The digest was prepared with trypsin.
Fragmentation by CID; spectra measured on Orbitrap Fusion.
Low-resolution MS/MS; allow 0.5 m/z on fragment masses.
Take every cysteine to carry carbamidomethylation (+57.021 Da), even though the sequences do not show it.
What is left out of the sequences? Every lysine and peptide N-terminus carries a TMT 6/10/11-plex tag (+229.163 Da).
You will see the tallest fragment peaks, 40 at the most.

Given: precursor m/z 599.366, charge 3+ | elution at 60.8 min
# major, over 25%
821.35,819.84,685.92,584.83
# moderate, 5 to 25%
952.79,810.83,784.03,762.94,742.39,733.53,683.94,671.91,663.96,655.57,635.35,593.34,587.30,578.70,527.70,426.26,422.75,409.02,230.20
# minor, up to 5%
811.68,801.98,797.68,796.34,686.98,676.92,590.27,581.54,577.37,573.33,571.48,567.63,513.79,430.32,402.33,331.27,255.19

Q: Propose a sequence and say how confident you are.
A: TVGKPLSQTPGPR
Confidence in the match: 99%

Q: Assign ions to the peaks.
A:
685.92 → b9(2+)
952.79 → y9
733.53 → y12(2+)
683.94 → y11(2+)
635.35 → b8(2+)
527.70 → y5 or b6(2+)
762.94 → b11(2+)
426.26 → y4
742.39 → y7
331.27 → b1
571.48 → b7(2+)
402.33 → a2
430.32 → b2